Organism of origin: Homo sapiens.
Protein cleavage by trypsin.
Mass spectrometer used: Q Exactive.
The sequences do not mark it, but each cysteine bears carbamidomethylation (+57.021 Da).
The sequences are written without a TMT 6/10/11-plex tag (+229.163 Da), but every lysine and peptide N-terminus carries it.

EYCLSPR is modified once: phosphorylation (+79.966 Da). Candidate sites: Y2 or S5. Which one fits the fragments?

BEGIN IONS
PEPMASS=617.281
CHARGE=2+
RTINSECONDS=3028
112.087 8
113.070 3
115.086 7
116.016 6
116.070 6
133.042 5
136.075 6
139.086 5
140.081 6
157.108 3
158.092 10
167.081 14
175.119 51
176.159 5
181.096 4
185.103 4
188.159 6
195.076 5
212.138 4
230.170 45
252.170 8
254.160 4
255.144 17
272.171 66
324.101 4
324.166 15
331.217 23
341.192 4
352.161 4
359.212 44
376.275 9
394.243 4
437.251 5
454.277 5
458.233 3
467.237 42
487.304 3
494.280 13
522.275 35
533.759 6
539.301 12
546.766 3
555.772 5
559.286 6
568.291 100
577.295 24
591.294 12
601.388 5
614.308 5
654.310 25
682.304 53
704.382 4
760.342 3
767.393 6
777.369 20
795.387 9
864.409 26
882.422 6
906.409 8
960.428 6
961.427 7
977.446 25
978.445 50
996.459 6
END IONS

Modification site S5, peptide EYCLS(ph)PR. On the basis of b2 at 522.275, b3 at 682.304 and b4 at 795.387, the site that fits is S5, not Y2.

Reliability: 0.99
Matched peaks: 112.087 -> R-NH3 immonium, 133.042 -> C(cam) immonium, 136.075 -> Y immonium, 157.108 -> y1-H2O, 158.092 -> y1-NH3, 175.119 -> y1, 230.170 -> cleaved tag, 254.160 -> y2-H2O, 255.144 -> y2-NH3, 272.171 -> y2, 324.101 -> internal-YC, 331.217 -> a1, 341.192 -> y3-H3PO4, 359.212 -> b1, 454.277 -> y4-H3PO4, 494.280 -> a2, 522.275 -> b2, 568.291 -> parent-H3PO4^2+, 614.308 -> y5-H3PO4, 654.310 -> a3, 682.304 -> b3, 767.393 -> a4, 795.387 -> b4, 864.409 -> b5-H3PO4